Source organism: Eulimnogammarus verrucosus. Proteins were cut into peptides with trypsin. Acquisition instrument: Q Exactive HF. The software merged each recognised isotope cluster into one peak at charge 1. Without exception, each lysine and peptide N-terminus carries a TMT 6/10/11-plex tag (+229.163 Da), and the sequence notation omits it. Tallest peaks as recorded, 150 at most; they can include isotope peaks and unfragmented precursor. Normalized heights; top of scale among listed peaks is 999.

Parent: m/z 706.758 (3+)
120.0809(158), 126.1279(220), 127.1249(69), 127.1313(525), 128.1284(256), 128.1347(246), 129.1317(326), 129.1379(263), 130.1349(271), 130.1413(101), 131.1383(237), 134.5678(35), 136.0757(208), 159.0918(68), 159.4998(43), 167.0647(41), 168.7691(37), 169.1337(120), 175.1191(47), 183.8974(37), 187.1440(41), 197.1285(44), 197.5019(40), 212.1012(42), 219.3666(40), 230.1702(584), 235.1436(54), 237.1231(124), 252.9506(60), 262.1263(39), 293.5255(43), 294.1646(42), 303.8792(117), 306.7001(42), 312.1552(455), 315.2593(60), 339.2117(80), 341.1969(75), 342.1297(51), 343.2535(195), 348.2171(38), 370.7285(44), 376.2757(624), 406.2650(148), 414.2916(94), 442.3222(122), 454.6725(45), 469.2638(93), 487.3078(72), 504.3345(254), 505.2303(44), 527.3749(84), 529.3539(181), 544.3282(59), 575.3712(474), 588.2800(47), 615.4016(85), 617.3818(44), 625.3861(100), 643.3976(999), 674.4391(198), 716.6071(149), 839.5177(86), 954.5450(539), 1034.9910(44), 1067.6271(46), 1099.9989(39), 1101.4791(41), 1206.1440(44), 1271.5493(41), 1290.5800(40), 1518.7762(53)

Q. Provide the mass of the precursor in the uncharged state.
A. The value is 2117.252 Da, the product of (m/z − 1.00728) and 3.

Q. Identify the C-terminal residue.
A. K (lysine).

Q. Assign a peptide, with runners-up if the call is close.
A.
1) IVSNPVDILTYVAQK - confident, 99%

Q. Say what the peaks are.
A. 126.13 [reporter], 127.12 [reporter], 127.13 [reporter], 128.13 [reporter], 128.13 [reporter], 129.13 [reporter], 129.14 [reporter], 130.13 [reporter], 130.14 [reporter], 131.14 [reporter], 136.08 [Y immonium], 169.13 [PV-CO internal], 197.13 [PV internal], 212.10 [NP internal], 230.17 [cleaved tag], 312.16 [PVD internal], 315.26 [a1], 343.25 [b1], 376.28 [y1], 442.32 [b2], 487.31 [y2-NH3], 504.33 [y2], 529.35 [b3], 575.37 [y3], 615.40 [a4], 625.39 [b4-H2O], 643.40 [b4], 674.44 [y4], 839.52 [b6], 954.55 [b7], 1067.63 [b8]

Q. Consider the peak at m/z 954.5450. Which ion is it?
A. That's b7 at m/z 954.5450, in other words the first 7 residues (IVSNPVD), charge 1+.

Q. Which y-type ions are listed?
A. y1, y2, y3 and y4.

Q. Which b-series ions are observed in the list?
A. b1, b2, b3, b4, b6, b7 and b8.

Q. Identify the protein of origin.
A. L-lactate dehydrogenase (A0A289ZEQ2), residues 136 to 150.